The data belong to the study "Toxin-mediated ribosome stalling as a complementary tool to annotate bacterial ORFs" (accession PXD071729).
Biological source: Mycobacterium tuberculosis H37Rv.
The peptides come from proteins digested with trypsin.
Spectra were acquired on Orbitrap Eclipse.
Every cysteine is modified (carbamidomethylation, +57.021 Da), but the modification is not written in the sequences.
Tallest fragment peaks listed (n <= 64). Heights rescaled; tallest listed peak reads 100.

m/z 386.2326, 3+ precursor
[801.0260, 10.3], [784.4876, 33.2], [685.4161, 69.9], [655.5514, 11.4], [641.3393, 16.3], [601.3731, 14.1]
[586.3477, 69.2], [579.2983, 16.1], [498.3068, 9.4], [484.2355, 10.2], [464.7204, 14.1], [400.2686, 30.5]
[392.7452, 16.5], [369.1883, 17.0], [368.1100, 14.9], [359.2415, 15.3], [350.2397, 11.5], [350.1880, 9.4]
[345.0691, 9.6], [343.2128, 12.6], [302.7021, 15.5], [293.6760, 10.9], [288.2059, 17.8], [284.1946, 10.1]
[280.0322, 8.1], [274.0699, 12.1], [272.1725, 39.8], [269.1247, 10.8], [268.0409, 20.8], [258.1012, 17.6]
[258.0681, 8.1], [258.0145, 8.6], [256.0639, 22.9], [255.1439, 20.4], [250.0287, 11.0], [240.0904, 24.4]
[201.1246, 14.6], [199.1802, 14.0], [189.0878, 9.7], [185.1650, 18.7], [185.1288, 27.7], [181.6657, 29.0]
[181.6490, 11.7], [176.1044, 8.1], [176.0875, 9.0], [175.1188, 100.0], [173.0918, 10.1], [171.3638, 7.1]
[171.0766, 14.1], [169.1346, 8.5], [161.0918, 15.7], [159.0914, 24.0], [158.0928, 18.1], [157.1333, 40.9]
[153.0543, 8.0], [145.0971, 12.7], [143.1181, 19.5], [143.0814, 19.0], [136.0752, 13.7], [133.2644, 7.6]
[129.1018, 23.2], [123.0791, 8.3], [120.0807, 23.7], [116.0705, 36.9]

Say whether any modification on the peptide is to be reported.
No, none to report.

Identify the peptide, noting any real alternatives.
STALVVWKPR (0.99)

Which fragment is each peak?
[(175.1188, "y1"), (685.4161, "y5"), (586.3477, "y4"), (272.1725, "y2"), (784.4876, "y6"), (400.2686, "y3"), (159.0914, "immonium W"), (255.1439, "y2-NH3"), (158.0928, "y1-NH3"), (392.7452, "y6^2"), (161.0918, "a2"), (171.0766, "b2-H2O"), (343.2128, "y5^2"), (293.6760, "y4^2"), (189.0878, "b2"), (498.3068, "internal LVVW")]

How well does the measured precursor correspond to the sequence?
That is an error of -0.4 ppm, since the calculated m/z is 386.2328.

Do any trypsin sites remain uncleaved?
None present.

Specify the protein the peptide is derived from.
Probable heat shock protein transcriptional repressor HspR (MerR family) (hspR, O06302), residues 116 to 125.